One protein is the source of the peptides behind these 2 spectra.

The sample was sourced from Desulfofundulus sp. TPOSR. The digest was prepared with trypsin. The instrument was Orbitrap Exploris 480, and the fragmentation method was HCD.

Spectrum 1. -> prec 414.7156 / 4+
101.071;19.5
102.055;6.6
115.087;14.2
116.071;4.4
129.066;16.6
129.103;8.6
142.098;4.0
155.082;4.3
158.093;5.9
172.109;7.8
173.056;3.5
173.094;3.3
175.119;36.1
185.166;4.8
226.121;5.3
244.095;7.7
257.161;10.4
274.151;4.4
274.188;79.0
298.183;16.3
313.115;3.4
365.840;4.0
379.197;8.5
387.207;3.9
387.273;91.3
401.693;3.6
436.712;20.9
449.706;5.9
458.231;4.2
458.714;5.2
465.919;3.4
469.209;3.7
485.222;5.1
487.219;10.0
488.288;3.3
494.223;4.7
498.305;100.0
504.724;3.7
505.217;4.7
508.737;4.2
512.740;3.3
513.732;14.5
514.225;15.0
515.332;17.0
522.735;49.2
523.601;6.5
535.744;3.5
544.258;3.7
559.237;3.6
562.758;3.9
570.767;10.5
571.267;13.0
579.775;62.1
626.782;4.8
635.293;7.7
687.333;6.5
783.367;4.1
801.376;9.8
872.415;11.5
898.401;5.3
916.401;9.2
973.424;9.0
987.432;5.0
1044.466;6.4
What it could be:
#1 AGDNKKEEDGPQIVR	firm, 99%
Fragment matches:
| m/z | ion |
|---|---|
| 101.071 | a(2) |
| 102.055 | E immonium |
| 129.066 | b(2) |
| 155.082 | internal GP |
| 158.093 | y(1)-NH3 |
| 173.056 | internal GD |
| 175.119 | y(1) |
| 226.121 | internal PQ |
| 244.095 | b(3) |
| 257.161 | y(2)-NH3 |
| 274.188 | y(2) |
| 298.183 | y(5)-NH3++ |
| 387.273 | y(3) |
| 436.712 | b(8)++ |
| 469.209 | b(5)-NH3 |
| 485.222 | b(9)-H2O++ |
| 494.223 | b(9)++ |
| 498.305 | y(4)-NH3 |
| 513.732 | b(10)-H2O++ |
| 514.225 | b(10)-NH3++ |
| 515.332 | y(4) |
| 522.735 | b(10)++ |
| 571.267 | b(11)++ |
| 626.782 | b(12)-NH3++ |
| 635.293 | b(12)++ |
| 872.415 | b(8) |
| 987.432 | b(9) |
| 1044.466 | b(10) |

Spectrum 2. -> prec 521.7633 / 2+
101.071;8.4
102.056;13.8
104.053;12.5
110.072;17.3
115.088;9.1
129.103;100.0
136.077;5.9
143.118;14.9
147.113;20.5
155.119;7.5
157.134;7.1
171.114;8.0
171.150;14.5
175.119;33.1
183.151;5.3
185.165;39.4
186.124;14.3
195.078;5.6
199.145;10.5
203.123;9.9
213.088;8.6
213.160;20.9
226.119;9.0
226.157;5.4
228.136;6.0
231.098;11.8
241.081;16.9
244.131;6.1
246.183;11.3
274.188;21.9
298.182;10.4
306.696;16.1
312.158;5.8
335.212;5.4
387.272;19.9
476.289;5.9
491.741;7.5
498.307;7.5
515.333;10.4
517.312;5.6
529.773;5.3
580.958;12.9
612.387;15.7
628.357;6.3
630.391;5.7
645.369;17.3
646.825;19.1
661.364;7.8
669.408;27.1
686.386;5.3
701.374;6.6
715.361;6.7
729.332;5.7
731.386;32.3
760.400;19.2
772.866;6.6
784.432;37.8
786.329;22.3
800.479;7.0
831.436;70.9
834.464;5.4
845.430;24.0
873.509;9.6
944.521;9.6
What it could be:
#1 EEDGPQIVR	firm, 99%
Fragment matches:
| m/z | ion |
|---|---|
| 101.071 | Q immonium |
| 102.056 | a(1) |
| 175.119 | y(1) |
| 231.098 | a(2) |
| 241.081 | b(2)-H2O |
| 274.188 | y(2) |
| 298.182 | y(5)-NH3++ |
| 306.696 | y(5)++ |
| 335.212 | y(6)++ |
| 387.272 | y(3) |
| 498.307 | y(4)-NH3 |
| 515.333 | y(4) |
| 612.387 | y(5) |
| 669.408 | y(6) |
| 784.432 | y(7) |
Looks chimeric with: VLADQTQIR/2 at m/z 522.30, with b(2) 213.160, y(4) 517.312, y(5) 645.369, y(6) 760.400, y(7) 831.436, y(8) 944.521

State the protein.
Ribosome hibernation promoting factor (hpf, A0A1M6BYM2, Desulfofundulus thermosubterraneus).

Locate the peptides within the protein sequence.
AGDNKKEEDGPQIVR (105-119), EEDGPQIVR (111-119).

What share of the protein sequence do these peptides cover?
Covered: 15 of 173 residues = 9%.